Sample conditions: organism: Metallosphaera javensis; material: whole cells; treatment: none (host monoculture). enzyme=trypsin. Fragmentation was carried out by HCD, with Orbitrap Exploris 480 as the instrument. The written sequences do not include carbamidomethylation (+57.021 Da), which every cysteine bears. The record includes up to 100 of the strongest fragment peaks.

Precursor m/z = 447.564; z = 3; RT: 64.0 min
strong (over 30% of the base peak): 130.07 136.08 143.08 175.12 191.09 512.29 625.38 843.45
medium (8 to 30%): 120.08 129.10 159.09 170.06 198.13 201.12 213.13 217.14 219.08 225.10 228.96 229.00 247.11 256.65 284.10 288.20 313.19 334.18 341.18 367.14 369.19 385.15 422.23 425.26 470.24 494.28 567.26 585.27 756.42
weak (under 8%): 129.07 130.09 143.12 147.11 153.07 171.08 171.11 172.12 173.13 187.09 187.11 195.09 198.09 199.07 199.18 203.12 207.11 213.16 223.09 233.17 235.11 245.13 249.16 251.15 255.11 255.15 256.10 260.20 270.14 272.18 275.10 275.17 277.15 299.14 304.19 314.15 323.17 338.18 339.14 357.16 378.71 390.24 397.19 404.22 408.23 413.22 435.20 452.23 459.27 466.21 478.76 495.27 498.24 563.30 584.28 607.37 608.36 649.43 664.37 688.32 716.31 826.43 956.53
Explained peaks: y1 175.12; y2 288.20; y3 425.26; y3 2+ 213.13; y4 512.29; y4 2+ 256.65; y5 625.38; y5 2+ 313.19; y6 756.42; y6 2+ 378.71; y7 843.45; y7 2+ 422.23; y8 956.53; b2 199.07; b3 385.15; b4 498.24; b5 585.27; b6 716.31; y3-NH3 408.23; y4-H2O 494.28; y4-NH3 495.27; y5-H2O 607.37; y5-NH3 608.36; y5-H2O 2+ 304.19; y7-NH3 826.43; y7-H2O 2+ 413.22; y9-NH3 2+ 563.30; b3-H2O 367.14; b5-H2O 567.26; a2 171.08; a3 357.16; a4 470.24; internal-LS-CO 173.13; internal-SM-CO 191.09; internal-LS 201.12; internal-ML-CO 217.14; internal-SM 219.08; internal-SH 225.10; internal-ML 245.13; internal-HL 251.15; internal-N[-17.0265]W 284.10; internal-LSH 338.18; internal-N[-17.0265]WL 397.19; immonium W 159.09
Sequences that fit:
1) TN[-17.0265]WLSMLSHLR | 60%
2) other | 40%